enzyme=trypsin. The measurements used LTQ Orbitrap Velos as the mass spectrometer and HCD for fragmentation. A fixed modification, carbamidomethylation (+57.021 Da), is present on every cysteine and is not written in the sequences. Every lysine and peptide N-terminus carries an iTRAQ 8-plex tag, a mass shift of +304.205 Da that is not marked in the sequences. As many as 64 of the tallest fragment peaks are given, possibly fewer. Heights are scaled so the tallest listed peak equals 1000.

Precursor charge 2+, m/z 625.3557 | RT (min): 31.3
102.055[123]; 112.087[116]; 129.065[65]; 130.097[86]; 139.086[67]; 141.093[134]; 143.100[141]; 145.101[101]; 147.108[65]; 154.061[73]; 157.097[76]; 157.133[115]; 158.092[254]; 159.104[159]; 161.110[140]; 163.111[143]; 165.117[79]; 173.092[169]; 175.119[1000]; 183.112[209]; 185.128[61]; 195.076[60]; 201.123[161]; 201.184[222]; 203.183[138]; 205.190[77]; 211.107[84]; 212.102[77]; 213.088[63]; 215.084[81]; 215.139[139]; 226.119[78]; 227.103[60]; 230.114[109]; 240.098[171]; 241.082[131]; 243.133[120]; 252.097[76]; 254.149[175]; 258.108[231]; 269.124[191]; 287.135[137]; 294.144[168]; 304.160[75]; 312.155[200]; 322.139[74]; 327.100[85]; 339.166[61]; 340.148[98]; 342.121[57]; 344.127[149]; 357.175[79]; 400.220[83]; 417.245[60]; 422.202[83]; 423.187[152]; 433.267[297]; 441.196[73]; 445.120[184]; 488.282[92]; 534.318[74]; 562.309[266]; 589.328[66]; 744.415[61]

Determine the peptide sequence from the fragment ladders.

Precursor m/z = 625.3557, charge = 2+, neutral mass = 1248.697 Da.

y ladder, starting at 19.018 for water plus a proton, read from the C-terminus:
y1 175.119: +156.101 = R
y2 304.160: +129.041 = E
y3 417.245: +113.085 = L/I
y4 488.282: +71.037 = A
y5 589.328: +101.046 = T
What remains between the final y ion and the whole peptide (MH+)? 660.38 = a gap (residues unknown)

b series, N-terminal end first, starting from the mass of a proton (1.007):
b1 433.267: +432.260 = Q with the terminal +304.21
b2 562.309: +129.042 = E

From b 562.309, y 589.328 and the neutral mass: 99.07 = V

The matching peptide is QEVTALER; 1248.698 Da is its calculated mass. Telling L from I takes more than these masses.

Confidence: very strong, 99%
Peak identities: 102.055 [E immonium] | 112.087 [R-NH3 immonium] | 158.092 [y1-NH3+] | 175.119 [y1+] | 287.135 [y2-NH3+] | 304.160 [y2+] | 400.220 [y3-NH3+] | 417.245 [y3+] | 433.267 [b1+] | 488.282 [y4+] | 534.318 [a2+] | 562.309 [b2+] | 589.328 [y5+] | 744.415 [b4-H2O+]